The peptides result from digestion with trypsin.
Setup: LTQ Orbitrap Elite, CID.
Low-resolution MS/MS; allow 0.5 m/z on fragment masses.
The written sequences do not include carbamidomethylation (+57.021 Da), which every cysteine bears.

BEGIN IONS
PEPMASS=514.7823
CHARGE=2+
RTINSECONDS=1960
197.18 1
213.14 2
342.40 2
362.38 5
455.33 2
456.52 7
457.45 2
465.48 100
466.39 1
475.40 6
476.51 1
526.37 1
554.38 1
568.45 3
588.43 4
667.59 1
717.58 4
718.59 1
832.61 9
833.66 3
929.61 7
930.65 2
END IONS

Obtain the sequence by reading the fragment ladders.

A neutral mass of 1027.550 Da follows from the precursor at m/z 514.7823 with charge 2+.

The y series goes from the C-terminus, and its starting value is water plus a proton (19.018):
y 362.38: +343.36 = an unresolved gap
y 475.40: +113.02 = L/I
y 588.43: +113.03 = L/I
y 717.58: +129.15 = E
y 832.61: +115.03 = D
y 929.61: +97.00 = P
Difference between MH+ and the last y ion: 98.95 = V

Partial sequence: VPDELL[343.36 Da]. Leu and Ile weigh the same, so both are written L.

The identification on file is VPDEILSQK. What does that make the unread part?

The gap of 343.36 is SQK, calculated 343.186.
The peptide's calculated mass is 1027.555 Da.

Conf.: 99%
Peak labels: 362.38 = y3; 456.52 = y8-H2O++; 465.48 = y8++; 475.40 = y4; 476.51 = y4 isotope; 554.38 = b5; 588.43 = y5; 717.58 = y6; 718.59 = y6 isotope; 832.61 = y7; 833.66 = y7 isotope; 929.61 = y8; 930.65 = y8 isotope